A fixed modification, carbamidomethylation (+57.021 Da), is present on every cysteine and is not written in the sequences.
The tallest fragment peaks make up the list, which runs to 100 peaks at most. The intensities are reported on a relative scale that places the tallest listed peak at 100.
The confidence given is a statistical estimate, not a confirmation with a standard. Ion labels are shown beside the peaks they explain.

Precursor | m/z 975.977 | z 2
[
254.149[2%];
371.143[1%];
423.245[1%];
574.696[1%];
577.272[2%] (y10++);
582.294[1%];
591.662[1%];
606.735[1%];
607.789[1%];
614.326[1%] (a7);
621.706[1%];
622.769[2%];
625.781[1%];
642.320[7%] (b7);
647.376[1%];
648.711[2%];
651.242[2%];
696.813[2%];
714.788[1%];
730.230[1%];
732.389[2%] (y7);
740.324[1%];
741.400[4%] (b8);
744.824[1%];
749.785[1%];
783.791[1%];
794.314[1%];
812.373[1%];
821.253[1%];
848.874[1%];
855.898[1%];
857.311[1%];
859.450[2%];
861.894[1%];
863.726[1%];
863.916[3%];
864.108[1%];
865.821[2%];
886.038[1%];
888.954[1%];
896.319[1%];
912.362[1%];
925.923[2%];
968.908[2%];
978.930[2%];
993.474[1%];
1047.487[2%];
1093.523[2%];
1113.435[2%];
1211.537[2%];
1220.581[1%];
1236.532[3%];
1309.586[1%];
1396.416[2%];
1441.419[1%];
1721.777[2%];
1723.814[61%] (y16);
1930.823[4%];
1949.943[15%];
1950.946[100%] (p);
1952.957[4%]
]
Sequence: VGAPPGYVGYEEGGQLTEK
Chance of being right: 30%
Neutral mass: 1949.939 Da

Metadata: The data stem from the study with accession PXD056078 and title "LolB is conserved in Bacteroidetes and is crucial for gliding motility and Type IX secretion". The specimen is from Flavobacterium johnsoniae. Protease used: trypsin. The instrument used was timsTOF Pro.